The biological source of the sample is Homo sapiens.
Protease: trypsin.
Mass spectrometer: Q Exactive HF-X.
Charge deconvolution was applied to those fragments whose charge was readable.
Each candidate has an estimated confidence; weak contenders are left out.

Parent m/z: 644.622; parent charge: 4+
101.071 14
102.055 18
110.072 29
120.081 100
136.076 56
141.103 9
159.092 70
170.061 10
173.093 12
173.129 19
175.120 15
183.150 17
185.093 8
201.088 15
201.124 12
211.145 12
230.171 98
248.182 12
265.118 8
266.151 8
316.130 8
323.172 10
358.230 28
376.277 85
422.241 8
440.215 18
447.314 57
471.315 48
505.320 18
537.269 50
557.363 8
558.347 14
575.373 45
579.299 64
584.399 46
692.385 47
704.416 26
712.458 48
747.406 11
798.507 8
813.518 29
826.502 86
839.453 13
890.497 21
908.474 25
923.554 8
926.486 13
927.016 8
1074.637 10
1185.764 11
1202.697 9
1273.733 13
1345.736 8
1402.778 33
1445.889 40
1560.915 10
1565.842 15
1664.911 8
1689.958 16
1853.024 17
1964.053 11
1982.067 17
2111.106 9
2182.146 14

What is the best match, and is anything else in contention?
1) (tmt)-QLLQNPPAGVDPIIWEQAK(tmt) (very strong)

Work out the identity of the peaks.
101.07: Imm-Q
102.06: Imm-E
159.09: Imm-W
230.17: intact tag
266.15: int(PPA)
323.17: int(PPAG)
358.23: b1
376.28: y1
422.24: int(PPAGV)
440.22: int(PAGVD)
447.31: y2
471.32: b2
537.27: int(PPAGVD)
557.36: y3-H2O
558.35: y3-NH3
575.37: y3
584.40: b3
704.42: y4
712.46: b4
798.51: a5
826.50: b5
890.50: y5
923.55: b6
1345.74: b11-NH3

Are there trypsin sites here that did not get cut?
Missed cleavages: none.

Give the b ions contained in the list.
b1, b2, b3, b4, b5 and b6.

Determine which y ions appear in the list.
y1, y2, y3, y4 and y5.